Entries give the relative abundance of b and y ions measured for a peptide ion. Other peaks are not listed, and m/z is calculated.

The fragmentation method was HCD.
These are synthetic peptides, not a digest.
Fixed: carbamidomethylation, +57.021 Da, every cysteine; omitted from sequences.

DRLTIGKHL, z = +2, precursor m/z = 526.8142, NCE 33
(132.102,119) y1+
(269.161,774) y2+
(272.135,48) b2+
(397.256,24) y3+
(454.277,60) y4+
(461.267,381) b8++
(469.301,155) y8++
(486.267,36) b4+
(599.351,48) b5+
(656.373,71) b6+
(668.409,36) y6+
(781.493,24) y7+
(784.468,1000) b7+

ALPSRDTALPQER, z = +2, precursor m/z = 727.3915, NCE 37
(175.119,1000) y1+
(529.273,727) y4+
(635.331,455) y11++
(640.341,182) b6+
(713.394,364) y6+
(741.389,182) b7+
(812.426,273) b8+
(814.442,455) y7+
(925.510,545) b9+
(929.469,364) y8+
(1279.664,182) b12+

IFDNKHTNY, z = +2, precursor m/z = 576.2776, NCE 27
(182.081,1000) y1+
(261.160,231) b2+
(296.124,115) y2+
(376.187,96) b3+
(388.688,58) y6++
(397.172,77) y3+
(428.719,58) b7++
(446.201,154) y7++
(485.741,327) b8++
(519.736,461) y8++
(534.231,173) y4+
(662.326,77) y5+
(755.383,58) b6+
(776.369,173) y6+
(856.431,135) b7+
(891.396,635) y7+
(1038.464,212) y8+